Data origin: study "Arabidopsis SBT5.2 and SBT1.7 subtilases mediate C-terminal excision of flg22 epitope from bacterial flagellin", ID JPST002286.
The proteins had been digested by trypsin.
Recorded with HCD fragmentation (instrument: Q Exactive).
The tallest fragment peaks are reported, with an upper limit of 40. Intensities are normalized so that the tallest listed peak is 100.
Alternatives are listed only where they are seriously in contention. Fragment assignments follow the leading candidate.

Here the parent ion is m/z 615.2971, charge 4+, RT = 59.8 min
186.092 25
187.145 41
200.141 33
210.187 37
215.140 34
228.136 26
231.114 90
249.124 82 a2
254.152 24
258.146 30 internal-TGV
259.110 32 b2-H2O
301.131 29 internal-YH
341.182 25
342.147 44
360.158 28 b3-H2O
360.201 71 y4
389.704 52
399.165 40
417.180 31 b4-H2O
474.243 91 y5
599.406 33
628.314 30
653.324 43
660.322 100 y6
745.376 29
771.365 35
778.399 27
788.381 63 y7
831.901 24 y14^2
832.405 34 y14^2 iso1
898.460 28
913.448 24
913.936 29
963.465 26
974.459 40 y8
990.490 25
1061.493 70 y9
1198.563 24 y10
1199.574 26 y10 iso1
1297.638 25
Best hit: EFTGVVYHEVVHSWQWNGAGR - 90%
Chemical formula: C113H156N32O31; Calculated monoisotopic mass: 2457.1614 Da; Precursor error: -0.9 ppm; Intensity explained: 48%; Bonds covered: 8 of 20; Order not fixed by the main ion series: E1-Y7, H8-V11, G18-R21